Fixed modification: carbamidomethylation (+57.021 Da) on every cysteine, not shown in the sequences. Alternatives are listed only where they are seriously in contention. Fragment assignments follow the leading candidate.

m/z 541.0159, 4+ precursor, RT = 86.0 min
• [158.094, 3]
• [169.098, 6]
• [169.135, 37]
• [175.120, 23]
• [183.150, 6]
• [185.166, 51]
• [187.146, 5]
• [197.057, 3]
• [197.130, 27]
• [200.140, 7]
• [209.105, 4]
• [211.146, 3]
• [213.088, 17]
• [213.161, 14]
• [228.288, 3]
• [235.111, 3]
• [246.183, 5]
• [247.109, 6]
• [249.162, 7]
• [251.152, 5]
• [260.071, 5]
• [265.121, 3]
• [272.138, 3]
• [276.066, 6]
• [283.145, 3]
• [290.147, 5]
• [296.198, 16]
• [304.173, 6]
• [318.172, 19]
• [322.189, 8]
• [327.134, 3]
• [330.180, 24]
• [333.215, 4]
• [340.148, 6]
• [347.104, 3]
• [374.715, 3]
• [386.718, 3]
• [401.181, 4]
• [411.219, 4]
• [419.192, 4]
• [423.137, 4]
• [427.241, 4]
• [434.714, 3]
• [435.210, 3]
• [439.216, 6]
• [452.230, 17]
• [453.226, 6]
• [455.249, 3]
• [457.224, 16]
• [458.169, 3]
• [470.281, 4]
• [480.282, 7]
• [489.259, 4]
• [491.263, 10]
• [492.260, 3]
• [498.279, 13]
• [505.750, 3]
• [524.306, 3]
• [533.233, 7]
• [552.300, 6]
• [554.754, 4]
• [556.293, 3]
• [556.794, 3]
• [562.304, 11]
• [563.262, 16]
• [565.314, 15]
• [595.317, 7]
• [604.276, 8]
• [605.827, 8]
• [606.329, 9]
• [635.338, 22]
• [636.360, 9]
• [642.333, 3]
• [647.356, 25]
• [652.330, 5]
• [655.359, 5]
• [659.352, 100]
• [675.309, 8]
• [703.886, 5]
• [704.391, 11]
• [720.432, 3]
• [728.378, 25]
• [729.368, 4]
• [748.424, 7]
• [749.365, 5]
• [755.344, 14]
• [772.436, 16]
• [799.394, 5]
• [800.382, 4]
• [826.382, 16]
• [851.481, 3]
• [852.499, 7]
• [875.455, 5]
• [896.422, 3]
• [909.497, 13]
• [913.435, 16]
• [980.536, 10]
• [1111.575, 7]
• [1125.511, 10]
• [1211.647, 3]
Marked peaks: 197.130 (b2-H2O) | 457.224 (b7^2+) | 826.382 (y7) | 563.262 (b9^2+) | 913.435 (b7) | 755.344 (y6) | 1125.511 (b9) | 480.282 (y4) | 595.317 (y5) | 799.394 (b6) | 652.330 (b5) | 246.183 (y2) | 187.146 (a2) | 554.754 (b9-NH3^2+) | 333.215 (y3) | 489.259 (b4) | 896.422 (b7-NH3) | 505.750 (b8^2+)
What it could be:
1) ITHHYFNPDPLACDFSVK	fairly high
Formula: C99H141N25O28S

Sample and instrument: The specimen is from Bombyx mori. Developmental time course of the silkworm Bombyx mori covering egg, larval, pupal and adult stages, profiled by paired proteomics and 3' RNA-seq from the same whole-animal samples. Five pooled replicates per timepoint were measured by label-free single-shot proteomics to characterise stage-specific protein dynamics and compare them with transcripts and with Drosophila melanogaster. Sample conditions: material: whole animal; time: egg, freshly laid (white); stage: egg. The proteins underwent trypsin digestion. MS instrument: Orbitrap Exploris 480 | fragmentation: HCD.